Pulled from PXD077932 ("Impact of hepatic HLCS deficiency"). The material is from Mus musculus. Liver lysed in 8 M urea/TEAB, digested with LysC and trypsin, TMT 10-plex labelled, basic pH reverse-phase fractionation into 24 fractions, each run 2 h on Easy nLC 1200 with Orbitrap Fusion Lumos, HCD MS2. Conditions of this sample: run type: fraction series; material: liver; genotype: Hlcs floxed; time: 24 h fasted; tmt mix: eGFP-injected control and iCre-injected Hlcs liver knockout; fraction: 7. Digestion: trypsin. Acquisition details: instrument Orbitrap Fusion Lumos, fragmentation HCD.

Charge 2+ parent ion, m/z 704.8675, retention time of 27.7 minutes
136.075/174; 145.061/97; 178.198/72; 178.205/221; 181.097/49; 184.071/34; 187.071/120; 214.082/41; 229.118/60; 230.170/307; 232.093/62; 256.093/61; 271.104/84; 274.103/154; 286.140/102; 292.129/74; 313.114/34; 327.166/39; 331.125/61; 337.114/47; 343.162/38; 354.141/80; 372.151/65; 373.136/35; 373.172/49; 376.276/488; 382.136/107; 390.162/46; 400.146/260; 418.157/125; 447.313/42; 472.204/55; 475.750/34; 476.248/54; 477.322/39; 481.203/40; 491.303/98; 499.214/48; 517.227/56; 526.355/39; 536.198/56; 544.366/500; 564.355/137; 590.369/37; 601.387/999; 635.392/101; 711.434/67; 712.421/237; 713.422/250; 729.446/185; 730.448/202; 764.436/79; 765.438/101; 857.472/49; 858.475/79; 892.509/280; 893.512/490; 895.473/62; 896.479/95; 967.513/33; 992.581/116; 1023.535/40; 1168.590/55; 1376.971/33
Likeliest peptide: SGSGEVYQGPAK(tmt)
Estimated probability: 99%
Not ruled out: none close
PTMs: a TMT 6/10/11-plex tag on K12; Share of listed intensity explained: 60%; Cleavages seen: 9 of 11; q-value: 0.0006; Source protein: Peroxisomal multifunctional enzyme type 2 (Hsd17b4, P51660); Protein positions: 669-680; Species: Mus musculus; Residues the ladder does not order: S1-G2, G4-E5
Interpreted peaks: [(136.08, "immonium Y"), (145.06, "b2+"), (187.07, "internal-GE"), (214.08, "b3-H2O+"), (229.12, "internal-EV"), (230.17, "intact tag"), (232.09, "b3+"), (256.09, "internal-SGE-H2O"), (271.10, "b4-H2O+"), (274.10, "internal-SGE"), (286.14, "internal-GEV"), (292.13, "internal-YQ"), (331.13, "internal-GSGE"), (373.17, "internal-SGEV"), (376.28, "y1+"), (390.16, "a5+"), (400.15, "b5-H2O+"), (418.16, "b5+"), (447.31, "y2+"), (499.21, "b6-H2O+"), (517.23, "b6+"), (526.36, "y3-H2O+"), (544.37, "y3+"), (601.39, "y4+"), (712.42, "y5-NH3+"), (729.45, "y5+"), (892.51, "y6+")]